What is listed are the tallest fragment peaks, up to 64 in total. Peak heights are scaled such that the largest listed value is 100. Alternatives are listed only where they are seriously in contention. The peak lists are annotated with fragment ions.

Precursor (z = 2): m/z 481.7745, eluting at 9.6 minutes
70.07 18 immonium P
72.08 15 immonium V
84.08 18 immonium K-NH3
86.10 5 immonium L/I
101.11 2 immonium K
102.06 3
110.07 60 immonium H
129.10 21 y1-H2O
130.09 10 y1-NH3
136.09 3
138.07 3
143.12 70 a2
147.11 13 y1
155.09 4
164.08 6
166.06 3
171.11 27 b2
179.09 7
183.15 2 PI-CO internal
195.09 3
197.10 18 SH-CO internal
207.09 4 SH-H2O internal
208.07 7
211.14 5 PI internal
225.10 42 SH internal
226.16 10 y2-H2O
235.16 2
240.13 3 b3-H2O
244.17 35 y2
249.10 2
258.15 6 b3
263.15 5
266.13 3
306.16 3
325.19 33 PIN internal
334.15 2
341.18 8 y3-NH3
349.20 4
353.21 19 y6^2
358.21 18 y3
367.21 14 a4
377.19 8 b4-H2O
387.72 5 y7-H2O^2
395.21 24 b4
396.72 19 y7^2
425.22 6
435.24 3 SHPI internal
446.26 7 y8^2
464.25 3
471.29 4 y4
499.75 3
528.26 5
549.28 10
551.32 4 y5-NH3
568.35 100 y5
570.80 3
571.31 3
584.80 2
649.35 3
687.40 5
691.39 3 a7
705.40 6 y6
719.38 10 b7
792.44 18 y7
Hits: {"AVSHPINPK": "99%"}
Precursor error: -0.1 ppm
Explained intensity: 87%
Bond coverage: 8 of 8
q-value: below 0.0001
Species: Frankia alni
Neutral mass: 961.534 Da
Order not shown by the fragments: none

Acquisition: The sample analysed here came from Frankia alni ACN14a. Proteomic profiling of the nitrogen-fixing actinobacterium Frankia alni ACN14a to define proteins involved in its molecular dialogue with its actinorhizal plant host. Peptides were produced with trypsin as the protease. Measured on Q Exactive.